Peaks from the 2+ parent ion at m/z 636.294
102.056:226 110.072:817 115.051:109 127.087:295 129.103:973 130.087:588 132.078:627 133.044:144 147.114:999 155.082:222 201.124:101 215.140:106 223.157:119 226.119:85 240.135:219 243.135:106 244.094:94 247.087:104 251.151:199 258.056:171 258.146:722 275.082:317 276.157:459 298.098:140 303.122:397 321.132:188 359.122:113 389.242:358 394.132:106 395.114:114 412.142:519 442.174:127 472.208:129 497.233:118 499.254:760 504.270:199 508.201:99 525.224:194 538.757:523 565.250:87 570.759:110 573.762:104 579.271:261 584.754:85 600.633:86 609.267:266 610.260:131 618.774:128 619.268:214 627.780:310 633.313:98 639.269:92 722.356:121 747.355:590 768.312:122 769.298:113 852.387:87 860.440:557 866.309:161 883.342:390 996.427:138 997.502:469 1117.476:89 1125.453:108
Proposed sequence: NC[Carbamidomethyl]HLNEN[Deamidated]IEK
Match confidence: very high, 99%
Elemental formula: C51H82N16O20S; Calculated mass: 1270.5612 Da; Matched intensity: 74%
Matched peaks:
  102.056 imm E
  110.072 imm H
  129.103 y1-H2O
  130.087 y1-NH3
  133.044 imm C(cam)
  147.114 y1
  215.140 internal-IE-CO
  223.157 internal-HL-CO
  243.135 internal-IE
  244.094 internal-NE
  247.087 a2
  251.151 internal-HL
  258.056 b2-NH3
  258.146 y2-H2O
  275.082 b2
  276.157 y2
  298.098 internal-C[Carbamidomethyl]H
  359.122 internal-NEN[Deamidated]
  389.242 y3
  394.132 b3-H2O
  395.114 b3-NH3
  412.142 b3
  442.174 b7^2
  472.208 internal-LNEN[Deamidated]
  497.233 a4
  499.254 y8^2
  504.270 y4
  508.201 b4-NH3
  525.224 b4
  570.759 y9-NH3^2
  579.271 y9^2
  627.780 parent-NH3^2
  633.313 y5
  639.269 b5
  747.355 y6
  768.312 b6
  860.440 y7
  866.309 b7-NH3
  883.342 b7
  996.427 b8
  997.502 y8

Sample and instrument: Sample: Homo sapiens. Experimental condition: method: Q Exactive, LC-MS/MS. Proteins were digested with trypsin. The technique used to fragment the peptides was HCD.